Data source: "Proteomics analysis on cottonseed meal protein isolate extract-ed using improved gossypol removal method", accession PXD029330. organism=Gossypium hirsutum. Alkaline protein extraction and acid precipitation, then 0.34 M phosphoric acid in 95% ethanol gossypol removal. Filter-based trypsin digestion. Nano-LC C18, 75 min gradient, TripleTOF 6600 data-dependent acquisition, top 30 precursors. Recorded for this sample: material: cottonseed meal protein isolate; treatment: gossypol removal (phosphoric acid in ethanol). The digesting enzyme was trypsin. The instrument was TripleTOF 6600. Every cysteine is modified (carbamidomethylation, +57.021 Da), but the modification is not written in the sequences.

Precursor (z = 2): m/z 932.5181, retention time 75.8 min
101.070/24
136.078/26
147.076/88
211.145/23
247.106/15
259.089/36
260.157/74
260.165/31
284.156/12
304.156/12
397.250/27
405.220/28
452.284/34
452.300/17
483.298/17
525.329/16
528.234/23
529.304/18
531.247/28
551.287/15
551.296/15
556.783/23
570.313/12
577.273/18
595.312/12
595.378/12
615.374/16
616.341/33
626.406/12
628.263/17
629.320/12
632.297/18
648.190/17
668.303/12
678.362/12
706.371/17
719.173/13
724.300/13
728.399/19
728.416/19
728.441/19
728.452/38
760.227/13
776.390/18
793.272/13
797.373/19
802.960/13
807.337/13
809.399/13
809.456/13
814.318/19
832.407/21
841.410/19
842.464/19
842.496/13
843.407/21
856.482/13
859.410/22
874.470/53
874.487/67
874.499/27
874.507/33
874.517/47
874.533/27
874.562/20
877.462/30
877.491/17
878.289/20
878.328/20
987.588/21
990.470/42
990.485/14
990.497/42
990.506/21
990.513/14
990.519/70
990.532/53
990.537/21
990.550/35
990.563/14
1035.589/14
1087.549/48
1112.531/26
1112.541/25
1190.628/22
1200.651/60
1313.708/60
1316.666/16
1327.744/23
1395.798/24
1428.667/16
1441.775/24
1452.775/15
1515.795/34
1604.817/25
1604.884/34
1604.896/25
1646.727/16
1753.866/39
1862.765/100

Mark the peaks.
[(147.076, "y1 +Q"), (260.157, "y2 +L"), (551.287, "y4 +QY"), (874.507, "y7 +PIL"), (987.588, "y8 +L"), (529.304, "b5"), (616.341, "b6 +S"), (990.519, "b9 +FNL"), (1200.651, "b11 +PI"), (1604.884, "b14 +LQY"), (397.250, "b4-18"), (101.070, "immonium Q"), (136.078, "immonium Y")]

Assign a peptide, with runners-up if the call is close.
ITTVNSFNLPILQYLQ (99%)

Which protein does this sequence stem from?
Legumin B (LEGB, P09800), residues 365 to 380 (other genes whose proteins hold it: 2).

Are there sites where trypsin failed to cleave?
No, none.

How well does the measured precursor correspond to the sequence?
We calculate m/z 932.5144, so the error is +4.0 ppm.